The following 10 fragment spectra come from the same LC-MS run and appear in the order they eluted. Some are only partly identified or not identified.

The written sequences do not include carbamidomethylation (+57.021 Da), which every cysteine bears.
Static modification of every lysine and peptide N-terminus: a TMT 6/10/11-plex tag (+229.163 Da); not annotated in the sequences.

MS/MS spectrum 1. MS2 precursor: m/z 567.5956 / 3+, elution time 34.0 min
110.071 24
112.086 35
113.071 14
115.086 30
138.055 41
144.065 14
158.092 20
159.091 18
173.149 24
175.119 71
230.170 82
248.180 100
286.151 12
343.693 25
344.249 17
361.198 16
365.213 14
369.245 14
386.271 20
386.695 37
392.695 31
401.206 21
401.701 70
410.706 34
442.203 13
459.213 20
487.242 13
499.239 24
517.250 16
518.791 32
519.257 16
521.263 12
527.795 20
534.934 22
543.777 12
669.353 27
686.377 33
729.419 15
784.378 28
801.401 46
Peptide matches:
* RGGADDERSS(ph)WR, probability 70%
* RGGADDERS(ph)SWR, probability 25%
Localization is not certain.
Interpreted peaks for the leading candidate: 175.12 [y1], 361.20 [y2], 386.27 [b1], 686.38 [b5], 343.69 [b5^2], 801.40 [b6], 401.21 [b6^2], 543.78 [b8^2], 158.09 [y1-NH3], 517.25 [y4-H3PO4], 401.70 [y6-H3PO4^2], 459.21 [y7-H3PO4^2], 669.35 [b5-NH3], 784.38 [b6-NH3], 392.70 [b6-NH3^2], 534.93 [parent-H3PO4^3], 286.15 [internal ER], 112.09 [Imm-R-NH3], 159.09 [Imm-W], 230.17 [whole tag]

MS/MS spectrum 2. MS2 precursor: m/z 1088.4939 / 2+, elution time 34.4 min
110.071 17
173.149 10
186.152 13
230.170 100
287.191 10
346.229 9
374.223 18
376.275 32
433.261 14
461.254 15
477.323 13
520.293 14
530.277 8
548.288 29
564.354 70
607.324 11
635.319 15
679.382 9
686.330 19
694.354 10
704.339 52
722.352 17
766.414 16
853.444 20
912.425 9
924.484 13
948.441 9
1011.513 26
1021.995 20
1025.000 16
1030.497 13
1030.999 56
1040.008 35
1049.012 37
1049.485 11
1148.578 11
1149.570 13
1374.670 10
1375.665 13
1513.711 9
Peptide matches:
* GSSSSS(ph)PEHSASSDSTK, probability 98%
PTMs: phosphorylation on S6
Theoretical neutral mass: 2174.9734 Da
Residues the ladder does not order: P7-E8
Interpreted peaks: 376.28 [y1], 477.32 [y2], 564.35 [y3], 679.38 [y4], 766.41 [y5], 853.44 [y6], 924.48 [y7], 1011.51 [y8], 1148.58 [y9], 1374.67 [y11], 287.19 [b1], 374.22 [b2], 461.25 [b3], 548.29 [b4], 635.32 [b5], 722.35 [y12-H3PO4^2], 530.28 [b4-H2O], 704.34 [b6-H3PO4], 346.23 [a2], 433.26 [a3], 520.29 [a4], 607.32 [a5], 110.07 [Imm-H], 230.17 [whole tag], 1375.67 [y11 isotope]

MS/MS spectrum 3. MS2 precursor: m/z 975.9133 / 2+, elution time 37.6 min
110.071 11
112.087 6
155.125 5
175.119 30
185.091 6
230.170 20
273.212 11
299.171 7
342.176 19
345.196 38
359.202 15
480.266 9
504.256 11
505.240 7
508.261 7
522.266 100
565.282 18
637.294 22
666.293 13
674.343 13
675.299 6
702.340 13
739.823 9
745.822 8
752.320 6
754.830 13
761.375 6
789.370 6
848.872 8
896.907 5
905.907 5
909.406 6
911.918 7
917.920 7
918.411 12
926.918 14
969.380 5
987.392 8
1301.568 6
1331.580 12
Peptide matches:
* DYGHSS(ph)SRDDYPSR, probability 50%
* DYGHSSS(ph)RDDYPSR, probability 40%
Localization is not certain.
Interpreted peaks for the leading candidate: 175.12 [y1], 359.20 [y3], 522.27 [y4], 637.29 [y5], 752.32 [y6], 345.20 [b1], 508.26 [b2], 565.28 [b3], 702.34 [b4], 789.37 [b5], 342.18 [y3-NH3], 504.26 [y4-H2O], 505.24 [y4-NH3], 754.83 [y13-H3PO4^2], 1331.58 [b10-H3PO4], 666.29 [b10-H3PO4^2], 480.27 [a2], 674.34 [a4], 761.38 [a5], 926.92 [parent-H3PO4^2], 185.09 [internal PS], 110.07 [Imm-H], 112.09 [Imm-R-NH3], 230.17 [whole tag]

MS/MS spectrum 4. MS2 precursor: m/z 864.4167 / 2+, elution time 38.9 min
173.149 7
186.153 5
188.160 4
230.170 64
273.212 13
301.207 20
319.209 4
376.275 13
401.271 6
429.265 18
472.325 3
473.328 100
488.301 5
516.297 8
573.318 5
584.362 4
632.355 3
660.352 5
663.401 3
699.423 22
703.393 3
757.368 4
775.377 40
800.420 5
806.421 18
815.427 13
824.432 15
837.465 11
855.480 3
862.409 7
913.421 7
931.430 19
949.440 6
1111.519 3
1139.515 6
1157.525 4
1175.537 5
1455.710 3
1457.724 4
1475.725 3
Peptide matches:
* AQSGSDSS(ph)PEPK, probability 99%
PTMs: phosphorylation on S8
Theoretical neutral mass: 1726.8181 Da
Residues the ladder does not order: P9-E10
Interpreted peaks: 376.28 [y1], 473.33 [y2], 699.42 [y4], 301.21 [b1], 429.27 [b2], 516.30 [b3], 573.32 [b4], 660.35 [b5], 775.38 [b6], 862.41 [b7], 584.36 [y3-H2O], 855.48 [y6-H3PO4], 757.37 [b6-H2O], 931.43 [b8-H3PO4], 1157.53 [b10-H3PO4], 273.21 [a1], 401.27 [a2], 488.30 [a3], 632.36 [a5], 815.43 [parent-H3PO4^2], 230.17 [whole tag]

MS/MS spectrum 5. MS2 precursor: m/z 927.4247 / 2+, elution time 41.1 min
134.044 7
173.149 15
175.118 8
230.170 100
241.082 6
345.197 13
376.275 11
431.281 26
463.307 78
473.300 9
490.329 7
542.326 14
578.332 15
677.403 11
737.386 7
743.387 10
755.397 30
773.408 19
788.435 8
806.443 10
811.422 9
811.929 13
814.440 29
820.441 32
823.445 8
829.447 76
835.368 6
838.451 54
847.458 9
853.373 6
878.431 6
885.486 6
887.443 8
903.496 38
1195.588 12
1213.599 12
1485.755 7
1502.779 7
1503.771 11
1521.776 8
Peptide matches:
* SRS(ph)GSS(ph)PEVDSK, probability 60%
* SRSGS(ph)S(ph)PEVDSK, probability 25%
* SRS(ph)GS(ph)SPEVDSK, probability 10%
Localization is not certain.
Interpreted peaks for the leading candidate: 376.28 [y1], 463.31 [y2], 578.33 [y3], 677.40 [y4], 806.44 [y5], 903.50 [y6], 473.30 [b2], 788.44 [y5-H2O], 885.49 [y6-H2O], 542.33 [b3-H3PO4], 853.37 [b6-H3PO4], 878.43 [parent-H3PO4^2], 230.17 [whole tag]

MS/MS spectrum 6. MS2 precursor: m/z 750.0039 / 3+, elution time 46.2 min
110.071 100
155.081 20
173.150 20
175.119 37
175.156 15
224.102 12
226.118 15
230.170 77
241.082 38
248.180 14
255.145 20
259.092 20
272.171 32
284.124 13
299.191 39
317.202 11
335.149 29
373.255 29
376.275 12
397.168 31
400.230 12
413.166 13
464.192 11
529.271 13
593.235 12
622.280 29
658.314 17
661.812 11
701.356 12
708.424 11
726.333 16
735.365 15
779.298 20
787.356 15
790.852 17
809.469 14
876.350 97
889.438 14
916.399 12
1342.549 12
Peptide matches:
* S(ph)PQLATPGSSHPGEEECR, probability 99%
PTMs: phosphorylation on S1
Theoretical neutral mass: 2246.9830 Da
Residues the ladder does not order: P2-Q3, A5-H11, G13-E14
Interpreted peaks: 175.12 [y1], 335.15 [y2], 464.19 [y3], 593.24 [y4], 779.30 [y6], 876.35 [y7], 397.17 [b1], 622.28 [b3], 735.37 [b4], 708.42 [b5-H3PO4], 809.47 [b6-H3PO4], 889.44 [b6-H2O], 155.08 [internal PG], 226.12 [internal PQ], 241.08 [internal EE-H2O], 259.09 [internal EE], 284.12 [internal PGE], 413.17 [internal PGEE], 110.07 [Imm-H], 230.17 [whole tag]

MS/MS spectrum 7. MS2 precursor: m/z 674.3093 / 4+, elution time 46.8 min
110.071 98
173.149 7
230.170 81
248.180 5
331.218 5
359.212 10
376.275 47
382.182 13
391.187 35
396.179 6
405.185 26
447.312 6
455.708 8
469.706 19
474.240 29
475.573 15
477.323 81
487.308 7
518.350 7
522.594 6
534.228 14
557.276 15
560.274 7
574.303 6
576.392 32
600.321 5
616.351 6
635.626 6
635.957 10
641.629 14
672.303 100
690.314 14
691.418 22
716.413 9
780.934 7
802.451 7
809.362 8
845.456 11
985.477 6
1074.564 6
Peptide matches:
* EDT(ph)DHEEKAS(ph)NEDVTK, probability 99%
PTMs: phosphorylation on T3 and phosphorylation on S10
Theoretical neutral mass: 2693.2079 Da
Residues the ladder does not order: T3-E12
Interpreted peaks: 376.28 [y1], 477.32 [y2], 576.39 [y3], 691.42 [y4], 359.21 [b1], 474.24 [b2], 802.45 [y5-H2O], 1074.56 [y8-H3PO4], 716.41 [y9-H3PO4^2], 780.93 [y10-H3PO4^2], 845.46 [y11-H3PO4^2], 557.28 [b3-H3PO4], 672.30 [b4-H3PO4], 809.36 [b5-H3PO4], 405.19 [b5-H3PO4^2], 469.71 [b6-H3PO4^2], 534.23 [b7-H3PO4^2], 331.22 [a1], 487.31 [internal EK], 616.35 [internal EEK], 110.07 [Imm-H], 230.17 [whole tag]

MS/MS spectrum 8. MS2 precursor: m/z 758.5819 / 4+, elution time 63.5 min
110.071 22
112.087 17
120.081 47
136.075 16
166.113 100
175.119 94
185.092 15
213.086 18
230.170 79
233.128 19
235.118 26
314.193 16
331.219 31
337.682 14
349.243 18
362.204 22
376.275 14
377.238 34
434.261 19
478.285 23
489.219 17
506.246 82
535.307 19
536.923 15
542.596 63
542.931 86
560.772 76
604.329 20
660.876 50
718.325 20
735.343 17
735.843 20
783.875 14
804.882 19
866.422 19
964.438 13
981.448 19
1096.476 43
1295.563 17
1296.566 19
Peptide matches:
* FTGS(ph)FDDDPDPHRDPYGEEVDRR, probability 99%
PTMs: phosphorylation on S4
Theoretical neutral mass: 3030.2984 Da
Residues the ladder does not order: S4-D10, P11-D14, P15-E18, E19-D21
Interpreted peaks: 175.12 [y1], 331.22 [y2], 166.11 [y2^2], 337.68 [y5^2], 560.77 [y9^2], 542.60 [y13^3], 377.24 [b1], 478.29 [b2], 535.31 [b3], 314.19 [y2-NH3], 804.88 [y13-NH3^2], 604.33 [b4-H3PO4], 866.42 [b6-H3PO4], 981.45 [b7-H3PO4], 1096.48 [b8-H3PO4], 349.24 [a1], 185.09 [internal DP-CO], 213.09 [internal DP], 235.12 [internal PH], 506.25 [internal DPHR], 718.33 [internal PDPHRD], 110.07 [Imm-H], 112.09 [Imm-R-NH3], 120.08 [Imm-F], 136.08 [Imm-Y], 230.17 [whole tag], 542.93 [y13^3 isotope]

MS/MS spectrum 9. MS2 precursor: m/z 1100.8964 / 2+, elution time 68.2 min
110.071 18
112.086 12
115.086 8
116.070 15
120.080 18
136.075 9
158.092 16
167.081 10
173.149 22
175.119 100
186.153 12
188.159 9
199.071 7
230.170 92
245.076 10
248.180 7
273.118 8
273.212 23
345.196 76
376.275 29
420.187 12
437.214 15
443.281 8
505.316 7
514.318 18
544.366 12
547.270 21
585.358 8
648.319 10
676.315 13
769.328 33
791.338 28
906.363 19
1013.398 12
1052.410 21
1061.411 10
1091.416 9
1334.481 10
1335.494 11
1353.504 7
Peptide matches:
* DW(ox)EDDS(ph)DEDMSNFDR, probability 99%
PTMs: oxidation on W2 and phosphorylation on S6
Theoretical neutral mass: 2199.7779 Da
Residues the ladder does not order: S6-D7, E8-D9, M10-N12, F13-D14
Interpreted peaks: 175.12 [y1], 437.21 [y3], 769.33 [y6], 1013.40 [y8], 345.20 [b1], 547.27 [b2], 676.32 [b3], 791.34 [b4], 906.36 [b5], 158.09 [y1-NH3], 273.12 [y2-NH3], 420.19 [y3-NH3], 1334.48 [b9-H3PO4], 648.32 [a3], 245.08 [internal ED], 112.09 [Imm-R-NH3], 120.08 [Imm-F], 230.17 [whole tag], 1335.49 [b9-H3PO4 isotope]

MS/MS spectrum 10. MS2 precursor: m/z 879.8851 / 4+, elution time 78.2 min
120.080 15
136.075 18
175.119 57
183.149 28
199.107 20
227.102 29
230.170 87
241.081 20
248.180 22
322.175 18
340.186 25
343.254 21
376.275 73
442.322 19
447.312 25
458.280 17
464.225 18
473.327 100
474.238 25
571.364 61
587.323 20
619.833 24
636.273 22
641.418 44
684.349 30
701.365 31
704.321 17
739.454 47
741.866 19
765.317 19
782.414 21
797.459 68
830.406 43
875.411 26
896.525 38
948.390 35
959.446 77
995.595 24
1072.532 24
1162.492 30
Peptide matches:
* DELNEELIQEES(ph)S(ph)EDEGEYEEVRK, probability 90%
PTMs: phosphorylation on S12 and phosphorylation on S13
Theoretical neutral mass: 3515.5159 Da
Residues the ladder does not order: D1-E2, I8-E14, G17-R23
Interpreted peaks: 376.28 [y1], 619.83 [y8^2], 684.35 [y9^2], 741.87 [y10^2], 474.24 [b2], 587.32 [b3], 701.37 [b4], 830.41 [b5], 959.45 [b6], 1072.53 [b7], 136.08 [Imm-Y], 230.17 [whole tag]

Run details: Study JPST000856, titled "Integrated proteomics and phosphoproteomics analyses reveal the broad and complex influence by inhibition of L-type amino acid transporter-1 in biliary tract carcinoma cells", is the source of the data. Taxon: Homo sapiens. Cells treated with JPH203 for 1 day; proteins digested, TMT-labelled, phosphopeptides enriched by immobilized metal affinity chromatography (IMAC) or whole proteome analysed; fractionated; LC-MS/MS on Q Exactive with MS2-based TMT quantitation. Conditions of this sample: strain: KKU-055; material: biliary tract cancer cells; extract: IMAC phosphopeptide enrichment. The digestion used trypsin. Instrument used: Q Exactive.